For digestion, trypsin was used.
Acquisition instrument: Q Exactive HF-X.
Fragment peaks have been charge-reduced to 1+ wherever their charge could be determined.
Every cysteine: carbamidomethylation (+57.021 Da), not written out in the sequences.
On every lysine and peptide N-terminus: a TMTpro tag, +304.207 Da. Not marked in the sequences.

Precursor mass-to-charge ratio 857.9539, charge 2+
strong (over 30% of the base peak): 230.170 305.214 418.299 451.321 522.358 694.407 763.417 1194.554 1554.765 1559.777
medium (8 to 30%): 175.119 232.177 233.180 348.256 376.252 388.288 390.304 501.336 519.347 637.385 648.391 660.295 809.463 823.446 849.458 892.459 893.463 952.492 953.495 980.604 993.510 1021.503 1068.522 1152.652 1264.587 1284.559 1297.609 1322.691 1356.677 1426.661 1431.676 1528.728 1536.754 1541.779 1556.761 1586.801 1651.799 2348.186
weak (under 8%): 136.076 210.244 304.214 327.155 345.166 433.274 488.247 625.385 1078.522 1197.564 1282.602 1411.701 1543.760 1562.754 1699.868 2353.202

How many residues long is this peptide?
Length: 10 residues.

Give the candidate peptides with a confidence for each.
LTEDEEGN(+0.98)AK (confident)

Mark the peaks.
451.32 y1, 522.36 y2, 637.39 y3, 694.41 y4, 823.45 y5, 952.49 y6, 1297.61 y9, 418.30 b1, 519.35 b2, 648.39 b3, 763.42 b4, 892.46 b5, 1021.50 b6, 1078.52 b7, 1264.59 b9, 501.34 b2-18, 390.30 a1, 993.51 a6, 305.21 cleaved tag

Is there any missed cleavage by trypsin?
Count: 0.

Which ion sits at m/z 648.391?
Peak m/z 648.391 -> b3: the first 3 residues (LTE), charge 1+.

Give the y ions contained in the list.
y1, y2, y3, y4, y5, y6 and y9.